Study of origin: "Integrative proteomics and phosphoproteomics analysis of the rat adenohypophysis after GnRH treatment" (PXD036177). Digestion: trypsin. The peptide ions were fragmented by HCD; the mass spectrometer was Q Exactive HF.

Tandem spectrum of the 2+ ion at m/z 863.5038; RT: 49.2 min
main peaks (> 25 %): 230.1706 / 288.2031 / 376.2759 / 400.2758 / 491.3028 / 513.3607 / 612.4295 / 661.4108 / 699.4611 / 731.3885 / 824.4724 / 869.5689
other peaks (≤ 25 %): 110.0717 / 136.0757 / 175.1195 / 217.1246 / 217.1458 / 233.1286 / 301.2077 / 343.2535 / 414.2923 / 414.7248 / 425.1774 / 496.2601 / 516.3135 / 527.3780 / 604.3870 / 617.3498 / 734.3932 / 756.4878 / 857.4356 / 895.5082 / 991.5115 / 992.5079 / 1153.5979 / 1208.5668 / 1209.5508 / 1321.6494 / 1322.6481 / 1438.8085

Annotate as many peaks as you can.
175.12 is y1, 288.20 is y2, 516.31 is y4, 857.44 is y7, 343.25 is b1, 414.29 is b2, 527.38 is b3, 756.49 is b5, 869.57 is b6, 1438.81 is b11, 230.17 is whole tag

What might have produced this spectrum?
[TMT6plex]-LALQTIPEDLDLR
Reliability: firm
Runners-up: n/a

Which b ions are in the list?
b1, b2, b3, b5, b6 and b11.

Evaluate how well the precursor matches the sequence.
Calculated m/z: 863.5010; error: +3.2 ppm.

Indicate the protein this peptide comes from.
Poly(A) polymerase (Papola, A0A8I6A6U9), residues 188 to 200 (shared; other genes: 2).